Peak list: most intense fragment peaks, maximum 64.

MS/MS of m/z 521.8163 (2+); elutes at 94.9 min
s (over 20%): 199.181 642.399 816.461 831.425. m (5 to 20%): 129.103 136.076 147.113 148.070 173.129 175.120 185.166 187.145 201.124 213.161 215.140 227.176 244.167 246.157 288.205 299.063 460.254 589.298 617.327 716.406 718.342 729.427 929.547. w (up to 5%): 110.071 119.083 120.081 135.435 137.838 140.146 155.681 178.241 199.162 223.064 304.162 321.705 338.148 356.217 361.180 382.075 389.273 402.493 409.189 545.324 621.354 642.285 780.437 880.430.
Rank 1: IISSPLGISR
Posterior probability: 98%
Modifications: none | Formula: C46H83N13O14 | Monoisotopic mass: 1041.6182 Da | Bond coverage: 5 of 9 | From protein: Nuclear pore complex protein 15 (npp-15, P34343) | Protein positions: 561-570 | Taxon: Caenorhabditis elegans | Precursor neutral mass: 1041.618 Da | Residues the ladder does not order: P5-S9
Peak labels: [(173.129, "int. IS-CO"), (175.120, "y1"), (199.181, "a2"), (201.124, "int. IS"), (227.176, "b2"), (321.705, "y6^2+"), (356.217, "y7-H2O^2+"), (642.399, "y6"), (729.427, "y7"), (816.461, "y8"), (929.547, "y9")]

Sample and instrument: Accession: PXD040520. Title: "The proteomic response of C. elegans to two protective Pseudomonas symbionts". Sample organism: Caenorhabditis elegans. The sample: material: whole body; genotype: wild type; treatment: Pseudomonas lurida MYb11; time: 12 h post L4 (young adult); medium: peptone-free medium plates. Digestion protease: trypsin. Instrument: Orbitrap Fusion Lumos, HCD.